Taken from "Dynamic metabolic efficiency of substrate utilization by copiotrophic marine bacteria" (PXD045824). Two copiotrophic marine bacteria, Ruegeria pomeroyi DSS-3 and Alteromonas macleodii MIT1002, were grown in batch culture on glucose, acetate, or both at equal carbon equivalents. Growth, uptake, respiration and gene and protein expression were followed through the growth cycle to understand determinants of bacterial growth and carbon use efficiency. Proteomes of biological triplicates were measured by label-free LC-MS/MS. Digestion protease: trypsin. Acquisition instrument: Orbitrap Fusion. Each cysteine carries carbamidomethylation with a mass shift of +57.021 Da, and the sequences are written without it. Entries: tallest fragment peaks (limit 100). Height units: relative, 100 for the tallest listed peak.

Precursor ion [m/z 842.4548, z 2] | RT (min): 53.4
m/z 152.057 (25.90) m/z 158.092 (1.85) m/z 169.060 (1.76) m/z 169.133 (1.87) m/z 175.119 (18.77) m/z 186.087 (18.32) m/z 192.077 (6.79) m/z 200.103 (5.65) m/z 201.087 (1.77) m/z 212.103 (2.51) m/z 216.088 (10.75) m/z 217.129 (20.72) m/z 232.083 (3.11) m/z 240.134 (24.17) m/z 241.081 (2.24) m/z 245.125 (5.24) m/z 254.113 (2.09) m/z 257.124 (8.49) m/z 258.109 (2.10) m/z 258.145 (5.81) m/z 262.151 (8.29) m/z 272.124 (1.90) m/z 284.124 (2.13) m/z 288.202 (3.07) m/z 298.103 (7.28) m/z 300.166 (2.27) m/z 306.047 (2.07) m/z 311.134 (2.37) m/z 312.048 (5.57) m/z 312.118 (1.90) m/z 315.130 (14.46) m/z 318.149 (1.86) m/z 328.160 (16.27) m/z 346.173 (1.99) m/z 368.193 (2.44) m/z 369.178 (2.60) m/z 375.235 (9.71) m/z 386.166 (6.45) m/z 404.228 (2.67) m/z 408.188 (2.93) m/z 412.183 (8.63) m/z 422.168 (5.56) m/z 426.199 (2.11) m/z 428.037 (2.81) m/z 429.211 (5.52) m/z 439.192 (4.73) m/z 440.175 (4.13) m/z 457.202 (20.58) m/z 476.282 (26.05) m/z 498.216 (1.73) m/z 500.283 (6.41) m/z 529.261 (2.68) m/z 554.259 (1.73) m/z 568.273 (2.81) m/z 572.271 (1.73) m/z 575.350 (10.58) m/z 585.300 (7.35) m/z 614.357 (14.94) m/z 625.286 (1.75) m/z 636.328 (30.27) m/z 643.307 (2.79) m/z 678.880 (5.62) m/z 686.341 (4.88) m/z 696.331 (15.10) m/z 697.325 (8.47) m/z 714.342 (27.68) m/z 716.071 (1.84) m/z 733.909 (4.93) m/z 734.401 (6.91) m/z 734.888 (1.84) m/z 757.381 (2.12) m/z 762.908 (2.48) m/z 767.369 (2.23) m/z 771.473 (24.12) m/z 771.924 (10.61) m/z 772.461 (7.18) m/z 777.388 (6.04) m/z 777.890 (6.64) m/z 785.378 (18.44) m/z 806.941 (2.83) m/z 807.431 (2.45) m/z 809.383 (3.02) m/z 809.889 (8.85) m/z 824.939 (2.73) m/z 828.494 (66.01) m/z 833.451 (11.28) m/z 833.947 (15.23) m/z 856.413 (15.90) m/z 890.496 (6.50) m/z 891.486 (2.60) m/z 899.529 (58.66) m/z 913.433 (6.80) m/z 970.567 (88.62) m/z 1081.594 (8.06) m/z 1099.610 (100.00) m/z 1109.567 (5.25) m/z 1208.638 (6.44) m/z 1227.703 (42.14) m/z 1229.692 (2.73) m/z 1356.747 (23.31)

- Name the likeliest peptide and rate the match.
  1) AAGQEKEAAGPVVTLSR, 0.99

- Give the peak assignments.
  y1-NH3 = 158.09, y1 = 175.12, internal GQ = 186.09, b3 = 200.10, internal EA = 201.09, internal EK-H2O = 240.13, y2-NH3 = 245.13, internal EAA-H2O = 254.11, internal AGQ = 257.12, internal QE = 258.11, internal EK = 258.15, y2 = 262.15, internal EAA = 272.12, a4 = 300.17, b4-NH3 = 311.13, internal GQE = 315.13, b4 = 328.16, y3 = 375.24, internal AGQE = 386.17, a5 = 429.21, b5-H2O = 439.19, b5-NH3 = 440.18, b5 = 457.20, y4 = 476.28, b6-NH3 = 568.27, y5 = 575.35, b6 = 585.30, y12++ = 614.36, y13++ = 678.88, b7-H2O = 696.33, b7 = 714.34, a8 = 757.38, y15-NH3++ = 762.91, b8-H2O = 767.37, y7 = 771.47, b8 = 785.38, y16++ = 806.94, y8 = 828.49, parent-H2O++ = 833.45, parent-NH3++ = 833.95, b9 = 856.41, y9 = 899.53, b10 = 913.43, y10 = 970.57, y11-H2O = 1081.59, y11 = 1099.61, b12 = 1109.57, y12 = 1227.70, y13 = 1356.75

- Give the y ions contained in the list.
  y1, y2, y3, y4, y5, y7, y8, y9, y10, y11, y12, y13 and y16.

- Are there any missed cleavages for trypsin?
  1 missed: after K6.

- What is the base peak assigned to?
  The ion at m/z 1099.610 is y11, corresponding to the last 11 residues (EAAGPVVTLSR), charge 1+.

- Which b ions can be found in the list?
  b3, b4, b5, b6, b7, b8, b9, b10 and b12.